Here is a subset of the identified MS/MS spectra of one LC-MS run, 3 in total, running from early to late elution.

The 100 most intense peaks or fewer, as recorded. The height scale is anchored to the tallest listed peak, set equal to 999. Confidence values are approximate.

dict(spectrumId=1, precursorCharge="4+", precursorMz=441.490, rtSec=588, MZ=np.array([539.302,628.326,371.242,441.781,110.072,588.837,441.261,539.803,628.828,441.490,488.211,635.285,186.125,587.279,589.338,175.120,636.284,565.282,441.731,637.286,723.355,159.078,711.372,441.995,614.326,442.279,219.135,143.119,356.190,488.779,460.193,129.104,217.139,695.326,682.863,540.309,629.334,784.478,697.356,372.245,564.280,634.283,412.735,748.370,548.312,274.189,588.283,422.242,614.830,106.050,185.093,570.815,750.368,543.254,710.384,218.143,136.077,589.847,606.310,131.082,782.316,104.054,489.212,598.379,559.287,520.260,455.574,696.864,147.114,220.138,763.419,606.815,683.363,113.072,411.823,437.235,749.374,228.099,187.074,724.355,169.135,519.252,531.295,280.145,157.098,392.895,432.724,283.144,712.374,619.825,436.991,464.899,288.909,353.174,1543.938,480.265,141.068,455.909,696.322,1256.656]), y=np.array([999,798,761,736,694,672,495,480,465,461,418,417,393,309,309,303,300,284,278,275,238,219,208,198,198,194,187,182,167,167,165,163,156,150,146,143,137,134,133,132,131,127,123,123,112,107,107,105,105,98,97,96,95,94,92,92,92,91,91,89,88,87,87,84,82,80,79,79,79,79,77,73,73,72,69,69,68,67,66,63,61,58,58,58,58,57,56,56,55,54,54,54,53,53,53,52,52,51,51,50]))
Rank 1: DRDTVVTGRPTGHPVR - 99%
Marked peaks:
  175.120 y1
  274.189 y2
  371.242 y3
  186.125 y3^2
  763.419 y7
  488.779 y9^2
  539.302 y10^2
  588.837 y11^2
  392.895 y11^3
  412.735 y15^4
  488.211 b4
  587.279 b5
  628.326 b12^2
  696.864 b13^2
  480.265 y9-NH3^2
  559.287 a5
  436.991 precursor-H2O^4
  437.235 precursor-NH3^4
  441.490 precursor^4
  131.082 internal-TG-CO
  141.068 internal-TG-H2O
  159.078 internal-TG
  110.072 Imm-H
  372.245 y3+i
  489.212 b4+i
  539.803 y10^2+i
  540.309 y10^2+2i
  588.283 b5+i
  589.338 y11^2+i
  628.828 b12^2+i
  629.334 b12^2+2i

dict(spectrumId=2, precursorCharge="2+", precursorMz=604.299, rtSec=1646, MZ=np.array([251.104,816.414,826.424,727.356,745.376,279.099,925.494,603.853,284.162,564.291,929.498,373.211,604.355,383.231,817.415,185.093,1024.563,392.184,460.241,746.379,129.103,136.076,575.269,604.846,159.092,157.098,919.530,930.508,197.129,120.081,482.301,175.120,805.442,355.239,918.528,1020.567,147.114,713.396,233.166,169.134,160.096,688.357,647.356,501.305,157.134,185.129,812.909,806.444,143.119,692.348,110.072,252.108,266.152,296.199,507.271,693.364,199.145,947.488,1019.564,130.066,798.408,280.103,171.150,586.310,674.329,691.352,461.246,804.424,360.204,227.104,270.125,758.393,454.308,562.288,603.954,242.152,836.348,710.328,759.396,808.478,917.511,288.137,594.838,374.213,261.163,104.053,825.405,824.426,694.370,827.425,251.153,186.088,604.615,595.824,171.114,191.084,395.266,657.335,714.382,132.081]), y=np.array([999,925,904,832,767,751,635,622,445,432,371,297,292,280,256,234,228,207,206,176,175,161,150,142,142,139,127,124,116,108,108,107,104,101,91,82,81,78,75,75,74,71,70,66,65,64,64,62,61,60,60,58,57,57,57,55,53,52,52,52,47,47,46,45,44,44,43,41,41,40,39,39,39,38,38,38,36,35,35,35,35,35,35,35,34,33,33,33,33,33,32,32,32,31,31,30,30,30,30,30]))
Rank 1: DYLAGLDSPEK - 99%
Marked peaks:
  147.114 y1
  373.211 y3
  460.241 y4
  575.269 y5
  288.137 y5^2
  688.357 y6
  745.376 y7
  816.414 y8
  929.498 y9
  279.099 b2
  392.184 b3
  129.103 y1-H2O
  798.408 y8-H2O
  251.104 a2
  143.119 internal-GL-CO
  157.098 internal-SP-CO
  157.134 internal-LA-CO
  171.114 internal-GL
  185.093 internal-SP
  185.129 internal-LA
  227.104 internal-PE
  242.152 internal-LAG
  136.076 Imm-Y
  252.108 a2+i
  280.103 b2+i
  374.213 y3+i
  461.246 y4+i
  746.379 y7+i
  817.415 y8+i
  930.508 y9+i

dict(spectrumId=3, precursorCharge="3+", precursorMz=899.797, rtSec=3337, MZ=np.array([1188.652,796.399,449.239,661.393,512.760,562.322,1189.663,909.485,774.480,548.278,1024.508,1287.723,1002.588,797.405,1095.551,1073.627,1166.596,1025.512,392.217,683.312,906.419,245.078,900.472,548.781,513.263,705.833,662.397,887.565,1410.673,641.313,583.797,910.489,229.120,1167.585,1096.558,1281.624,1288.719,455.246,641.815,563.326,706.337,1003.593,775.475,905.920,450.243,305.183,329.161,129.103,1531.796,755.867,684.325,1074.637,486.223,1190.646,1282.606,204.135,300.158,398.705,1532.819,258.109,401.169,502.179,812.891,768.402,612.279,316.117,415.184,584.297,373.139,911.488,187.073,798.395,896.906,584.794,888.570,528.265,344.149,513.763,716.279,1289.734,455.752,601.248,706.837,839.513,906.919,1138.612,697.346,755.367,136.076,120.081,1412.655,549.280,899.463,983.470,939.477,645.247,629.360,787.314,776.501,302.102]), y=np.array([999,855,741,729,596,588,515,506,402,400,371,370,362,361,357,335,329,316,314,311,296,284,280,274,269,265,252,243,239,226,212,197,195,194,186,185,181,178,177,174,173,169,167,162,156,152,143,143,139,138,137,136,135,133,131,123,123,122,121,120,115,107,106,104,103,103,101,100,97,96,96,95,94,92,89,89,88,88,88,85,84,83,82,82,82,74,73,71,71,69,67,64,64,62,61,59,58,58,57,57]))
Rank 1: DGRPADAILDAADEVDADLIVIGSTGK - 99%
Marked peaks:
  204.135 y2
  305.183 y3
  392.217 y4
  449.239 y5
  562.322 y6
  661.393 y7
  774.480 y8
  887.565 y9
  1002.588 y10
  1073.627 y11
  1188.652 y12
  1287.723 y13
  1531.796 y15
  329.161 b3
  612.279 b6
  683.312 b7
  796.399 b8
  398.705 b8^2
  909.485 b9
  455.246 b9^2
  1024.508 b10
  512.760 b10^2
  1095.551 b11
  548.278 b11^2
  1166.596 b12
  583.797 b12^2
  1281.624 b13
  641.313 b13^2
  1410.673 b14
  705.833 b14^2
  755.367 b15^2
  812.891 b16^2
  905.920 b18^2
  129.103 y1-H2O
  896.906 b18-H2O^2
  768.402 a8
  187.073 internal-AD
  229.120 internal-LD
  245.078 internal-DE
  258.109 internal-ADA
  300.158 internal-DAI
  302.102 internal-DAD
  316.117 internal-ADE
  344.149 internal-DEV
  373.139 internal-DAAD
  401.169 internal-VDAD
  415.184 internal-ADEV
  450.243 y5+i
  455.752 b9^2+i
  513.263 b10^2+i
  513.763 b10^2+2i
  548.781 b11^2+i
  549.280 b11^2+2i
  563.326 y6+i
  584.297 b12^2+i
  584.794 b12^2+2i
  641.815 b13^2+i
  662.397 y7+i
  706.337 b14^2+i
  706.837 b14^2+2i
  797.405 b8+i
  888.570 y9+i
  906.419 b18^2+i
  906.919 b18^2+2i
  910.489 b9+i
  911.488 b9+2i
  1003.593 y10+i
  1025.512 b10+i
  1074.637 y11+i
  1096.558 b11+i
  1189.663 y12+i
  1288.719 y13+i

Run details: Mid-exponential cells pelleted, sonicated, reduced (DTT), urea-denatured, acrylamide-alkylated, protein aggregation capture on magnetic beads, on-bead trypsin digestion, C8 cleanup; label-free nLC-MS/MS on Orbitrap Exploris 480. Conditions of this sample: material: cells; genotype: wild type; treatment: electron donor: methanol; dose: 20 mM; medium: sulfate basal medium with cobalt and vitamin B12; time: mid-exponential phase. Digestion of the proteins employed trypsin. Instrument: Orbitrap Exploris 480 (fragmentation by HCD).